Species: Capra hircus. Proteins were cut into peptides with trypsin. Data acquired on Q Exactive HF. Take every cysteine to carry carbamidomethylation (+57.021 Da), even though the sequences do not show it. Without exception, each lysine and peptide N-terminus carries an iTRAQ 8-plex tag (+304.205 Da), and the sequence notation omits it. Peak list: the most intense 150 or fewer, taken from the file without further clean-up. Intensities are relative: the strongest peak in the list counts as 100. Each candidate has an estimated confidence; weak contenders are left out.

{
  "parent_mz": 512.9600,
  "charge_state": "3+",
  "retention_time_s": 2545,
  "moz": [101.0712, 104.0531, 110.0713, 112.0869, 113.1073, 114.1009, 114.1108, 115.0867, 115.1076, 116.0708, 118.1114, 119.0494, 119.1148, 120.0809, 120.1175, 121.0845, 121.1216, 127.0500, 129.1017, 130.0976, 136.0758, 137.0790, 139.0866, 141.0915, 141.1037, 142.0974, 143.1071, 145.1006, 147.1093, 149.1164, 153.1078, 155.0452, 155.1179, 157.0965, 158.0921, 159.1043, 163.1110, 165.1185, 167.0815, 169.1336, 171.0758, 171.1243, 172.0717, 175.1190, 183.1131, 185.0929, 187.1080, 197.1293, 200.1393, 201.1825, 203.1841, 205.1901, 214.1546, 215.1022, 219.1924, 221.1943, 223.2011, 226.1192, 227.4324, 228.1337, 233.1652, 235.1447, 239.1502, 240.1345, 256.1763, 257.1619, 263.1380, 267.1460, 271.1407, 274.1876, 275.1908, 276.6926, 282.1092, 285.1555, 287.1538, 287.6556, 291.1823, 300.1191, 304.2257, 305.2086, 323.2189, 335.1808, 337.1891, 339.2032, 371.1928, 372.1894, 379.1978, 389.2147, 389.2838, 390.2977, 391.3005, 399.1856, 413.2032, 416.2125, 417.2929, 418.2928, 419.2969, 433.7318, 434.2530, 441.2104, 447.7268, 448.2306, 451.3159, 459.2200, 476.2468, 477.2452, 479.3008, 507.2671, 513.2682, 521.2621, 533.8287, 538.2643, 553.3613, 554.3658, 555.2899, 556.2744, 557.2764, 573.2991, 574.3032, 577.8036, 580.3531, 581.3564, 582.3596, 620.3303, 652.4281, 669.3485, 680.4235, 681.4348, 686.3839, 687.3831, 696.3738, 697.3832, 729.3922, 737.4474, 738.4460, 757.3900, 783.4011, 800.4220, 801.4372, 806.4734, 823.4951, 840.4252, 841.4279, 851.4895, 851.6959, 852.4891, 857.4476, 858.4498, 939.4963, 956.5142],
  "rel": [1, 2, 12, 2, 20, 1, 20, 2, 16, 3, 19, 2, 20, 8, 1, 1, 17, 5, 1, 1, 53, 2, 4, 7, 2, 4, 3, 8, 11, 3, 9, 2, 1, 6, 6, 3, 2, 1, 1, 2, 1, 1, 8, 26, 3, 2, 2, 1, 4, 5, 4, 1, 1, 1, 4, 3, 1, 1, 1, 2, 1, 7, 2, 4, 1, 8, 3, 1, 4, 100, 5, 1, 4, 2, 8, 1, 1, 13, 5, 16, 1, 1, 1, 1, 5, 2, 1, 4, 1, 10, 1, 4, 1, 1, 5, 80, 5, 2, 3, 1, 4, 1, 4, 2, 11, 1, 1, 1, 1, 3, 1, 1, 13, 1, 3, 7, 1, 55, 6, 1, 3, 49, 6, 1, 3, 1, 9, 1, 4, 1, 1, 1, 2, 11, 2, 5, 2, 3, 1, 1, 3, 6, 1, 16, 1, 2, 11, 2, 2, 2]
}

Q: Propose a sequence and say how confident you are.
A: IYVGNLPSDVR
Certainty: 0.99

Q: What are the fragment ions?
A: 112.0869 (immonium R-NH3); 113.1073 (reporter ion); 114.1108 (reporter ion); 115.1076 (reporter ion); 118.1114 (reporter ion); 119.1148 (reporter ion); 120.1175 (reporter ion); 121.1216 (reporter ion); 129.1017 (int. VG-CO); 136.0758 (immonium Y); 137.0790 (immonium Y isotope); 157.0965 (int. VG); 158.0921 (y1-NH3); 167.0815 (int. PS-H2O); 172.0717 (int. GN); 175.1190 (y1); 185.0929 (int. PS); 187.1080 (int. DV-CO); 200.1393 (int. NL-CO); 215.1022 (int. DV); 228.1337 (int. NL); 235.1447 (int. YV-CO); 256.1763 (y2-H2O); 257.1619 (y2-NH3); 263.1380 (int. YV); 271.1407 (int. VGN); 274.1876 (y2); 275.1908 (y2 isotope); 282.1092 (int. PSD-H2O); 285.1555 (int. GNL); 287.1538 (y5++); 287.6556 (y5++ isotope); 300.1191 (int. PSD); 335.1808 (y6-NH3++); 372.1894 (y3-NH3); 389.2147 (y3); 390.2977 (a1); 391.3005 (a1 isotope); 399.1856 (int. PSDV); 413.2032 (int. LPSD); 418.2928 (b1); 419.2969 (b1 isotope); 459.2200 (y4-NH3); 476.2468 (y4); 553.3613 (a2); 554.3658 (a2 isotope); 555.2899 (y5-H2O); 556.2744 (y5-NH3); 557.2764 (y5-NH3 isotope); 573.2991 (y5); 574.3032 (y5 isotope); 581.3564 (b2); 582.3596 (b2 isotope); 652.4281 (a3); 669.3485 (y6-NH3); 680.4235 (b3); 686.3839 (y6); 687.3831 (y6 isotope); 737.4474 (b4); 738.4460 (b4 isotope); 783.4011 (y7-NH3); 800.4220 (y7); 823.4951 (a5); 840.4252 (y8-NH3); 841.4279 (y8-NH3 isotope); 851.4895 (b5); 852.4891 (b5 isotope); 857.4476 (y8); 858.4498 (y8 isotope); 939.4963 (y9-NH3); 956.5142 (y9)

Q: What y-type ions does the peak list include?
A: y1, y2, y3, y4, y5, y6, y7, y8 and y9.

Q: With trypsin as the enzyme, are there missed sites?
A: None.